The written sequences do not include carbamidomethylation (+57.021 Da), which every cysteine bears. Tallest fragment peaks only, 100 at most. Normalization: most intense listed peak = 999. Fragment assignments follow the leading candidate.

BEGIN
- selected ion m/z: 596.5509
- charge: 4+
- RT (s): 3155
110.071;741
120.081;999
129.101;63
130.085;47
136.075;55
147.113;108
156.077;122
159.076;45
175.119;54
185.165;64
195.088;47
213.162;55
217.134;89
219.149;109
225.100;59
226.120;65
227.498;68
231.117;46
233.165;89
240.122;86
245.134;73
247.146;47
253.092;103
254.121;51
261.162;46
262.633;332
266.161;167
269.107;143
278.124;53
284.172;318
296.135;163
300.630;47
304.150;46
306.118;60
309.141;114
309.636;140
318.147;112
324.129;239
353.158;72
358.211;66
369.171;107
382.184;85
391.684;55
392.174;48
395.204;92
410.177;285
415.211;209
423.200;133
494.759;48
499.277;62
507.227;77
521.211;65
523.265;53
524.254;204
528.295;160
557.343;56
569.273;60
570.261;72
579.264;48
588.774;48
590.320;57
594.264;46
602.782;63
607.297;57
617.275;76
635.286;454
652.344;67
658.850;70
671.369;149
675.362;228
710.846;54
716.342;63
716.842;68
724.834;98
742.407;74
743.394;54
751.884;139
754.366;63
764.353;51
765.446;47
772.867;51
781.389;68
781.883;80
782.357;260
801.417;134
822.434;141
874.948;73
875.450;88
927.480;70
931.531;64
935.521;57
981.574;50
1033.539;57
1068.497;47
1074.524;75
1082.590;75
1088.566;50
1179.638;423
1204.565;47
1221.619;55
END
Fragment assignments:
imm F: 120.081
imm H: 110.071
b7: 635.286
y9: 1179.638
y2: 284.172
b5: 410.177
b8: 782.357
int(ADH): 324.129
y5: 675.362
y3: 415.211
y2-H2O: 266.161
b3: 296.135
y4: 528.295
int(MH): 269.107
y6: 822.434
b7-NH3²⁺: 309.636
y12²⁺: 751.884
y13²⁺: 801.417
int(VADH): 423.200
b7-H2O²⁺: 309.141
b7²⁺: 318.147
int(FV-CO): 219.149
y1: 147.113
int(DH): 253.092
b14²⁺: 724.834
int(FL-CO): 233.165
y14²⁺ iso1: 875.450
a5: 382.184
b15²⁺ iso1: 781.883
b6: 507.227
b7-H2O: 617.275
y8: 1082.590
y14²⁺: 874.948
b4: 353.158
y10²⁺: 658.850
b15²⁺: 781.389
int(PFLFF): 652.344
int(PFL): 358.211
int(PQ): 226.120
b12²⁺: 602.782
y1-H2O: 129.101
a8: 754.366
int(DH-CO): 225.100
y7: 935.521
y9²⁺: 590.320
a7: 607.297
b8²⁺: 391.684
b3-H2O: 278.124
b6²⁺: 254.121
b15-NH3²⁺: 772.867
b8-H2O: 764.353
b5-H2O: 392.174
int(FV): 247.146
int(GH): 195.088
y1-NH3: 130.085
b12: 1204.565
int(FL): 261.162
b12-NH3²⁺: 594.264
b2: 159.076
Best hit: TGHGGPQFVADHPFLFFIMHK - 0.99
PTMs: none
Chemical formula: C114H159N29O26S
Calculated monoisotopic mass: 2382.1732 Da
Mass error: +0.6 ppm
Explained intensity: 73%
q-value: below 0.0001
Residues the ladder does not order: T1-G2, A10-D11

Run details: Biological source: Bos taurus. Recorded for this sample: strain: Holstein; material: rumen epithelium. Protease used: trypsin. The peptide ions were fragmented by HCD; the mass spectrometer was Q Exactive HF.